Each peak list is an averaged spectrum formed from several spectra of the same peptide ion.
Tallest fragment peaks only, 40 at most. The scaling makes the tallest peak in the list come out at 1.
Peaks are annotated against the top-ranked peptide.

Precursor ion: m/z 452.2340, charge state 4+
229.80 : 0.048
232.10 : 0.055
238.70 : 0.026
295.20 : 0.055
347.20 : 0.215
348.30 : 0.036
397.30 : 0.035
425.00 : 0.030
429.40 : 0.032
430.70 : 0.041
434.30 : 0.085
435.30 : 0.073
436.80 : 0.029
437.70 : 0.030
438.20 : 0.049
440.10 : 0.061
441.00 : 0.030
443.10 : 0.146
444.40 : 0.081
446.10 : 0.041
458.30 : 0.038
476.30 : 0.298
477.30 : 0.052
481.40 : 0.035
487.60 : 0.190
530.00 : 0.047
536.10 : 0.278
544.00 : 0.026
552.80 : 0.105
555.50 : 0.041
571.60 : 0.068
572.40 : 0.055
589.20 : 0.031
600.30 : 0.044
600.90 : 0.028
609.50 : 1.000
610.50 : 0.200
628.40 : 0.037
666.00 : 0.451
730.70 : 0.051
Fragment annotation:
- y2, 232.10
- y3, 347.20
- y4, 476.30
- y5, 589.20
- y15³⁺, 536.10
- b11²⁺, 552.80
- b12²⁺, 609.50
- b13²⁺, 666.00
- b14³⁺, 487.60
- y4 M+1, 477.30
Match: SITGGEHHTLALLEDGR - high
Theoretical neutral mass: 1804.9068 Da
Bond coverage: 6 of 16
Protein: Protein pim1 (pim1, P28745)
Taxon: Schizosaccharomyces pombe
Stretches of unproven order: S1-I2, T3-A11, G16-R17

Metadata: This one is from Schizosaccharomyces pombe. The fragmentation method was CID. Fragment tolerance: 0.5 m/z.